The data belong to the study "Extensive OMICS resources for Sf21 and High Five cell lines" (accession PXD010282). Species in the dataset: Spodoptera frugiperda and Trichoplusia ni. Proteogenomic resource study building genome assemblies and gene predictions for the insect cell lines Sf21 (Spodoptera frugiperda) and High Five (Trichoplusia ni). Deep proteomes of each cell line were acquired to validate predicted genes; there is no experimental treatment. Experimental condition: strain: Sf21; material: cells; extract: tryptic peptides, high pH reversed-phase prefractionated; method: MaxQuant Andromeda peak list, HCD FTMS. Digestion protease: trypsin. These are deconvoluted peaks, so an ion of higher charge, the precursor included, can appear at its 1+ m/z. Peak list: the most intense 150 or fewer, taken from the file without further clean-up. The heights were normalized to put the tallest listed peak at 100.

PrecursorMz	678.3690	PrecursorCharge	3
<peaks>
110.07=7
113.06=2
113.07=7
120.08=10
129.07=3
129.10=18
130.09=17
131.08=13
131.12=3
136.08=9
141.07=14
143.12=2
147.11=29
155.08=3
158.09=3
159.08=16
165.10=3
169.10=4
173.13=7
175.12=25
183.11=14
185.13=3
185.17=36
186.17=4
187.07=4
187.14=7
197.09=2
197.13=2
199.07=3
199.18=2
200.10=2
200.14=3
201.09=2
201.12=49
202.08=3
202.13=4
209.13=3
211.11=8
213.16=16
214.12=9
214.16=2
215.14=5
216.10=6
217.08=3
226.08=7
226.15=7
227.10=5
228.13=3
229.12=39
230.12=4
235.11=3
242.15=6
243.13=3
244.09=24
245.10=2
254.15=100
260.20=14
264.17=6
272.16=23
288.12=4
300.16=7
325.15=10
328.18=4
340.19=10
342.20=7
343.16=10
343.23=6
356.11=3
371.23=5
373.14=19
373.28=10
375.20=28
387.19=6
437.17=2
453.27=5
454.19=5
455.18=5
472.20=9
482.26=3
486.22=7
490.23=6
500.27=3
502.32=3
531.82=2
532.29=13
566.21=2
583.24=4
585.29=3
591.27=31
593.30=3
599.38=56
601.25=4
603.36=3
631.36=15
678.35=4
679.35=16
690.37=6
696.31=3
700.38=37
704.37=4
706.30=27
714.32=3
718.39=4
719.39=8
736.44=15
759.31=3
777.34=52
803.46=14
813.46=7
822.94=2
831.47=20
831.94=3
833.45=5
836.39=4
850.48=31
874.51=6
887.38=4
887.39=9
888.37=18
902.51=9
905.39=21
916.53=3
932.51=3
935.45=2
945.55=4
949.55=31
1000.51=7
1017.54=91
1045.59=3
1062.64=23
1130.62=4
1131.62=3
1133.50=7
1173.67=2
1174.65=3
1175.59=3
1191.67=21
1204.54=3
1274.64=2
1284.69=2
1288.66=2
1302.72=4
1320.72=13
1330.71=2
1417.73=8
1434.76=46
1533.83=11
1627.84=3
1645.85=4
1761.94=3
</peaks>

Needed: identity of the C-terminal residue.
Lysine, i.e. K.

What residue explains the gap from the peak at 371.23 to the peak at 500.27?
Measured gap 129.04 versus residue mass 129.04: a match to glutamate (E).

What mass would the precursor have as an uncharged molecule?
2032.085 Da, i.e. (m/z − 1.00728) × 3.

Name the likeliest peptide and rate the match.
GTLVEVNEELVNHPELLK
Confidence: very high, 99%

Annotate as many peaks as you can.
[(147.11, "y1 +K"), (260.20, "y2 +L"), (373.28, "y3 +L"), (187.14, "y3++"), (502.32, "y4 +E"), (599.38, "y5 +P"), (736.44, "y6 +H"), (850.48, "y7 +N"), (949.55, "y8 +V"), (1062.64, "y9 +L"), (531.82, "y9++"), (1191.67, "y10 +E"), (1320.72, "y11 +E"), (1434.76, "y12 +N"), (1533.83, "y13 +V"), (831.94, "y14++ +E"), (1761.94, "y15 +V"), (159.08, "b2 +GT"), (272.16, "b3 +L"), (371.23, "b4 +V"), (500.27, "b5 +E"), (129.10, "y1-H2O"), (130.09, "y1-NH3"), (833.45, "y7-NH3"), (932.51, "y8-NH3"), (1173.67, "y10-H2O"), (1174.65, "y10-NH3"), (1302.72, "y11-H2O"), (1417.73, "y12-NH3"), (1645.85, "y14-NH3"), (822.94, "y14-H2O++"), (141.07, "b2-H2O"), (254.15, "b3-H2O"), (482.26, "b5-H2O"), (131.08, "a2"), (343.23, "a4"), (325.15, "EVN-H2O internal"), (328.18, "VEV internal"), (340.19, "PEL internal"), (342.20, "LVE internal"), (343.16, "EVN internal"), (373.14, "NEE internal"), (453.27, "PELL internal"), (472.20, "EVNE internal"), (486.22, "NEEL internal"), (110.07, "imm. H")]

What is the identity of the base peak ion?
m/z 254.15 is assigned as b3-H2O, that is, the first 3 residues (GTL), charge 1+ after loss of water.

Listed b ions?
b2, b3, b4 and b5.

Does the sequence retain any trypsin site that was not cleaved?
The peptide contains none.